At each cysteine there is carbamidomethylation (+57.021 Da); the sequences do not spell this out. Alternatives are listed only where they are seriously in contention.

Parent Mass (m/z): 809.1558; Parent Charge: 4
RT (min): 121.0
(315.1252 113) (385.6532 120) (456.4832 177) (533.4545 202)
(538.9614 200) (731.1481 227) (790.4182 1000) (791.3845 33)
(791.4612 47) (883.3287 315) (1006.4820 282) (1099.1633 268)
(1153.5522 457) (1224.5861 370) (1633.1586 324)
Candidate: NAESENPTGPIFPMIQGILAFDTPYNGLAR
Probability: 60%
Measured neutral mass: 3232.594 Da
Matched peaks: 790.42 (y(7)) | 1006.48 (y(9)) | 1153.55 (y(10)) | 1224.59 (y(11)) | 315.13 (b(3)) | 883.33 (b(9)-NH3)

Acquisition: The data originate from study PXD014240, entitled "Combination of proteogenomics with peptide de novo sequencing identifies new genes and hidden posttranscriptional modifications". The sample derives from Sordaria macrospora. Experimental condition: strain: R19027 (wild type); genotype: wild type; genome: PRJNA391581; material: mycelium; time: 7 days; medium: BMM liquid medium; method: trypsin digestion, pH 8. The peptides result from digestion with trypsin.